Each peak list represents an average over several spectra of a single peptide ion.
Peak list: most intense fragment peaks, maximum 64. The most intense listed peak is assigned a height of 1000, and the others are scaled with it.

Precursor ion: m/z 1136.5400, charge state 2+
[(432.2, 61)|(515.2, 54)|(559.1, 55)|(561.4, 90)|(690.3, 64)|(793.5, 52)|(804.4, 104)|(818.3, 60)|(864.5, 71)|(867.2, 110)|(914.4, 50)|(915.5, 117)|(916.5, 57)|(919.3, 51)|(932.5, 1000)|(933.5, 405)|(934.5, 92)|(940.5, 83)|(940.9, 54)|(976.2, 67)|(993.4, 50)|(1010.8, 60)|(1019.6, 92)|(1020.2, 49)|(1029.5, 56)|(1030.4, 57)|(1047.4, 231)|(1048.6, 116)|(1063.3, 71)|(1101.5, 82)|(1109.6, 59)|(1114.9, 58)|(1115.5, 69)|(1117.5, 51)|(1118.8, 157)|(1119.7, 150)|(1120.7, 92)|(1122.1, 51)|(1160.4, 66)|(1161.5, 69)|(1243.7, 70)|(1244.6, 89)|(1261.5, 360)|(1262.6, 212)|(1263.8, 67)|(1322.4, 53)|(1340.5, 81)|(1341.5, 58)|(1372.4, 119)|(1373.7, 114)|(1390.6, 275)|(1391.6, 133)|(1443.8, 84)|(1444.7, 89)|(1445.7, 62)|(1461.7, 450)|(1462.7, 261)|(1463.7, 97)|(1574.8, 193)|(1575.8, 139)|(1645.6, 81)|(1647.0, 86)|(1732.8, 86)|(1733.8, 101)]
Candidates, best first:
  FSSAFSALAETLDNQEEREK, secure, 99%
Modifications: none | Chemical formula: C97H150N26O37 | Cleavages seen: 16 of 19 | Organism: Escherichia coli | Order not shown by the fragments: F1-S2, R18-K20
Peak assignments: 432.2: y3, 561.4: y4, 690.3: y5, 818.3: y6, 932.5: y7, 1047.4: y8, 1160.4: y9, 1261.5: y10, 1390.6: y11, 1461.7: y12, 1574.8: y13, 1645.6: y14, 1732.8: y15, 867.2: y15++, 940.5: y16++, 976.2: y17++, 1019.6: y18++, 1340.5: b13, 914.4: y7-H2O, 915.5: y7-NH3, 1029.5: y8-H2O, 1030.4: y8-NH3, 1243.7: y10-H2O, 1244.6: y10-NH3, 1373.7: y11-NH3, 1443.8: y12-H2O, 1444.7: y12-NH3, 793.5: b8-H2O, 864.5: b9-H2O, 993.4: b10-H2O, 916.5: y7-NH3 iso1, 933.5: y7 iso1, 1048.6: y8 iso1, 1262.6: y10 iso1, 1341.5: b13 iso1, 1391.6: y11 iso1, 1445.7: y12-NH3 iso1, 1462.7: y12 iso1, 1575.8: y13 iso1, 1733.8: y15 iso1

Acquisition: The sample derives from Escherichia coli. Fragmented using CID. Fragments were measured at unit resolution, so match them within 0.5 m/z.